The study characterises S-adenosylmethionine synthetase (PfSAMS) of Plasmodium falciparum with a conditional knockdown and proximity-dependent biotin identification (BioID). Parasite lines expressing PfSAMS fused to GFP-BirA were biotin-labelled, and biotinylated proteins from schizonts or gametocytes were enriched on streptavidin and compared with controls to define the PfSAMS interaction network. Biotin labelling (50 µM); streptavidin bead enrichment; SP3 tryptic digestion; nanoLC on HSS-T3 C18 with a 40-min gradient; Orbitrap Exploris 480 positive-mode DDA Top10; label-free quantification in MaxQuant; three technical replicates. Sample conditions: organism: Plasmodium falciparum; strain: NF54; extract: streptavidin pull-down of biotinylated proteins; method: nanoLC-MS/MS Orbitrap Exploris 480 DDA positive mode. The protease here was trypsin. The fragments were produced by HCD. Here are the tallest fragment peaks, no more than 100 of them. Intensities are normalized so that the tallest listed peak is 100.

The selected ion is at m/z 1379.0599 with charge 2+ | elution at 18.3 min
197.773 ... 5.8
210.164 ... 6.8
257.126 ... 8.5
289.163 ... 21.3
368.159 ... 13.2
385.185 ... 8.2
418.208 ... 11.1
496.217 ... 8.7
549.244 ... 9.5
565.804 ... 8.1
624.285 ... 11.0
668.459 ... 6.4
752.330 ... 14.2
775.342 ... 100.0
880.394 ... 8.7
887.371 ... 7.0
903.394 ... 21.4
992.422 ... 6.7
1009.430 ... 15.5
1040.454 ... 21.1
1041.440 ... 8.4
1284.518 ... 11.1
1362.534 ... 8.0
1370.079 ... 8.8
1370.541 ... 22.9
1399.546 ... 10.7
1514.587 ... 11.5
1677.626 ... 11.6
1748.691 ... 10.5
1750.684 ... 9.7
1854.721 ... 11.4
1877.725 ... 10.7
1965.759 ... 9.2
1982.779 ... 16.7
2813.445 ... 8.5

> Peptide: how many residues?
It contains 23 residues.

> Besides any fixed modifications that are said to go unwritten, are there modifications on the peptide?
Yes, as follows: cyclisation to pyroglutamate on the N-terminus.

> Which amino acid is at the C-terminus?
Residue: arginine (R).

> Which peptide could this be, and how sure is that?
* [Gln->pyro-Glu]-QQQQQQQEAYDDEDHQPEMEGGR	firm, 99%

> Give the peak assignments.
257.126  int(QQ)
289.163  y3
368.159  b3
385.185  int(QQQ)
418.208  y4
496.217  b4
549.244  y5
624.285  b5
752.330  b6
775.342  y7
880.394  b7
903.394  y8
992.422  b8-NH3
1009.430  b8
1040.454  y9
1284.518  y11
1370.079  precursor-H2O++
1370.541  precursor-NH3++
1399.546  y12
1514.587  y13
1677.626  y14
1748.691  y15
1854.721  b15
1877.725  y16
1965.759  b16-NH3
1982.779  b16

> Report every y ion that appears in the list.
y3, y4, y5, y7, y8, y9, y11, y12, y13, y14, y15 and y16.